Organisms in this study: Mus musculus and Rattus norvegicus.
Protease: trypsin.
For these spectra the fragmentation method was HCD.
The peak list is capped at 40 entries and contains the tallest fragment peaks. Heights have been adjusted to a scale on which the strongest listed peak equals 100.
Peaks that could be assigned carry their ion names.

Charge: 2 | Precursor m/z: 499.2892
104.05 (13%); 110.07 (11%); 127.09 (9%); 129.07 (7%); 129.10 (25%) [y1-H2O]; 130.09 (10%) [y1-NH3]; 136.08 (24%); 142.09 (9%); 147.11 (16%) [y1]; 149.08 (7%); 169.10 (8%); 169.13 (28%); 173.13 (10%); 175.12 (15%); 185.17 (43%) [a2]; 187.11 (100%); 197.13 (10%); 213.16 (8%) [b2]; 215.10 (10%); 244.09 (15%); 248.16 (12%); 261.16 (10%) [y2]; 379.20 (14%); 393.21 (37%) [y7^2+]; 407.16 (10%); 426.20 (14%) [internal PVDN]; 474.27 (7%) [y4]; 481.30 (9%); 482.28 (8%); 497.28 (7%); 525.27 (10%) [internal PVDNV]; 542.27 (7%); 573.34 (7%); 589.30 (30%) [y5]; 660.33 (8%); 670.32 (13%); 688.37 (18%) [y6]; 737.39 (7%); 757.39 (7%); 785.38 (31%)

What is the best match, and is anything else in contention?
  LVPVDNVNK, 99%

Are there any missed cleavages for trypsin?
Zero.

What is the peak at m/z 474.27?
The ion y4 accounts for m/z 474.27: the last 4 residues (NVNK), charge 1+.

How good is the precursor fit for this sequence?
The calculated m/z is 499.2875, so the error is +3.5 ppm.